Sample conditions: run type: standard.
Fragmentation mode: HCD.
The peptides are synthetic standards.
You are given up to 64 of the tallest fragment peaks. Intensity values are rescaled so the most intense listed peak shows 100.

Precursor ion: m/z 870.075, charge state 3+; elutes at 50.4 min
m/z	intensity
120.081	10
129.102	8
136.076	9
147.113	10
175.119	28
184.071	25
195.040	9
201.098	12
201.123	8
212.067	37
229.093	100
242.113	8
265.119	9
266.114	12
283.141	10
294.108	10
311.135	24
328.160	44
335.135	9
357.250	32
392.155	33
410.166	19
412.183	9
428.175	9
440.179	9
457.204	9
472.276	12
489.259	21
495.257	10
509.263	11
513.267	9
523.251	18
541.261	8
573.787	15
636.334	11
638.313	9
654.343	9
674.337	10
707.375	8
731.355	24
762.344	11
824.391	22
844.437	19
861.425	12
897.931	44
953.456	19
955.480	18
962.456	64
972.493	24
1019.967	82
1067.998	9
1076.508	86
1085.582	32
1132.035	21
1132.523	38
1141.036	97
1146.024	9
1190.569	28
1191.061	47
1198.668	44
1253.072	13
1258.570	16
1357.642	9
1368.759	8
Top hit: NNVEIDEFC(cam)LVEERVSGEWQR
Est. probability: 0.99
Modified residues: carbamidomethylation on C9; Bond coverage: 14 of 20; Precursor neutral mass: 2607.203 Da; Order not fixed by the main ion series: C9-V11, S16-E18, W19-Q20
Matched peaks: {"120.081": "imm(F)", "175.119": "y1", "201.098": "a2", "212.067": "b2-NH3", "229.093": "b2", "311.135": "b3-NH3", "328.160": "b3", "440.179": "b4-NH3", "457.204": "b4", "489.259": "y3", "509.263": "y8++", "573.787": "y9++", "638.313": "y10++", "762.344": "y6", "824.391": "y13++", "861.425": "y7", "897.931": "y14++", "953.456": "y15-H2O++", "962.456": "y15++", "1019.967": "y16++", "1067.998": "y17-NH3++", "1076.508": "y17++", "1132.035": "y18-H2O++", "1132.523": "y18-NH3++", "1141.036": "y18++", "1190.569": "y19++", "1191.061": "y19++ isotope", "1258.570": "y10-NH3", "1357.642": "y11-NH3"}